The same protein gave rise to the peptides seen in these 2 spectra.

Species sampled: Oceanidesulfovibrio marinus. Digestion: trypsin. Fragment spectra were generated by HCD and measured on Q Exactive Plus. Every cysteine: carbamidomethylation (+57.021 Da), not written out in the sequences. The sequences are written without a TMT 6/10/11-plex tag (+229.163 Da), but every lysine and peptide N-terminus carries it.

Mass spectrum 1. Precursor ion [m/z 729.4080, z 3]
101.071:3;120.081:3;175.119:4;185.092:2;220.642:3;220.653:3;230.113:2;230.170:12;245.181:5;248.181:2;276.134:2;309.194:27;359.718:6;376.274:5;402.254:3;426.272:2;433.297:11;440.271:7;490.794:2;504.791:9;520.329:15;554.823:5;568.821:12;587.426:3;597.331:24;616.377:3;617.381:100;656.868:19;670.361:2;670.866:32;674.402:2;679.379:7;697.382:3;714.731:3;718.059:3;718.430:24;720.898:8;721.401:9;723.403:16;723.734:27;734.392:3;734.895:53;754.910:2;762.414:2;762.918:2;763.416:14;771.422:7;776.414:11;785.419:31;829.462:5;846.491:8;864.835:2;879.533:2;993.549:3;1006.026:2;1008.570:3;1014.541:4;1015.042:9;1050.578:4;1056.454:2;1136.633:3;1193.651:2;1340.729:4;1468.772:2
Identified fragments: 617.381 = y4, 734.895 = b8^2, 670.866 = b7^2, 785.419 = b9^2, 309.194 = y4^2, 723.734 = prec-NH3^3, 597.331 = b6^2, 718.430 = y5, 723.403 = prec-H2O^3, 520.329 = y3, 568.821 = b5^2, 230.170 = intact tag, 776.414 = b9-H2O^2, 433.297 = y2, 504.791 = b4^2, 846.491 = y6, 440.271 = b3^2, 359.718 = y5^2, 829.462 = y6-NH3, 376.274 = y1, 1340.729 = b7, 1050.578 = y8, 101.071 = imm Q, 993.549 = y7, 1136.633 = b5, 1008.570 = b4, 587.426 = b1, 120.081 = imm F, 185.092 = int. PS, 1468.772 = b8, 230.113 = int. QT, 276.134 = int. FQ, 1193.651 = b6, 879.533 = b3
First choice: KYEEQGFQTPSGK (99%)

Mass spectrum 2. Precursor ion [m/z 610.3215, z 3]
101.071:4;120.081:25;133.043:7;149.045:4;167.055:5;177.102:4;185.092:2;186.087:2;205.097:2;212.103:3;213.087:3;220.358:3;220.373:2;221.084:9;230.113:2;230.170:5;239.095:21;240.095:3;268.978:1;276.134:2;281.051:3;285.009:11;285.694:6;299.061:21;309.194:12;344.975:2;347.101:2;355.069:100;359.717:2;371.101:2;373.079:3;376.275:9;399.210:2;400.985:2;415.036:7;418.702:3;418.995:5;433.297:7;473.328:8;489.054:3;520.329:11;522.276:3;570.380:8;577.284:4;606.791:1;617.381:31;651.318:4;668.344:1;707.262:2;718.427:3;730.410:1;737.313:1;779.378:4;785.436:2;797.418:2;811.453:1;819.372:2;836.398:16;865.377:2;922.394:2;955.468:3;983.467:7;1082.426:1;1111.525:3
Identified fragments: 617.381 = y4, 120.081 = imm F, 836.398 = b5, 309.194 = y4^2, 520.329 = y3, 376.275 = y1, 433.297 = y2, 983.467 = b6, 230.170 = intact tag, 779.378 = b4, 651.318 = b3, 101.071 = imm Q, 718.427 = y5, 955.468 = a6, 1111.525 = b7, 522.276 = b2, 359.717 = y5^2, 819.372 = b5-NH3
First choice: YEEQGFQTPSGK (99%)

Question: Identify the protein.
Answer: Dehydrogenase (E8L03_11100, A0ABX6NL14).

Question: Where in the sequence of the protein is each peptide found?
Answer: KYEEQGFQTPSGK (525-537), YEEQGFQTPSGK (526-537).

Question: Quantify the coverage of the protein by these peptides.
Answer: Coverage by residue: 13 of 709 (2%).